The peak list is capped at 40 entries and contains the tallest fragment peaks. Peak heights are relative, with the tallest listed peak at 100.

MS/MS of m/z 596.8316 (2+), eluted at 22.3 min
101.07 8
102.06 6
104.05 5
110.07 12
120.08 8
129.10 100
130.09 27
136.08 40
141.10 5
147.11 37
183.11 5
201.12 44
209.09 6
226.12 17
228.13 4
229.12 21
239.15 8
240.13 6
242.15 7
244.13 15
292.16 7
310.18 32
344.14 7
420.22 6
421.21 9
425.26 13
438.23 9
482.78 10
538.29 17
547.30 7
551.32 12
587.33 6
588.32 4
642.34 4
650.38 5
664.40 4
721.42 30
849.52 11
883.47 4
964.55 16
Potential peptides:
#1 VEDKGLLQYK | 0.99
Mods: none | Molecular formula: C54H89N13O17 | Theoretical neutral mass: 1191.6499 Da
Peak identities:
101.07  immonium Q
102.06  immonium E
129.10  y1-H2O
130.09  y1-NH3
136.08  immonium Y
147.11  y1
201.12  a2
229.12  b2
242.15  internal LQ
244.13  internal DK
292.16  y2-H2O
310.18  y2
344.14  b3
420.22  y3-H2O
421.21  y3-NH3
425.26  y7++
438.23  y3
482.78  y8++
538.29  y9-H2O++
547.30  y9++
551.32  y4
588.32  parent-NH3++
642.34  b6
664.40  y5
721.42  y6
849.52  y7
883.47  b8
964.55  y8

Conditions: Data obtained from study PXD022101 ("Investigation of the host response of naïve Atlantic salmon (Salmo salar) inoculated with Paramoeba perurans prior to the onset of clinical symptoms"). The sample under study is from Salmo salar. The sample: material: blood serum. Cleavage enzyme: trypsin. Mass spectrometer Q Exactive, fragmentation HCD.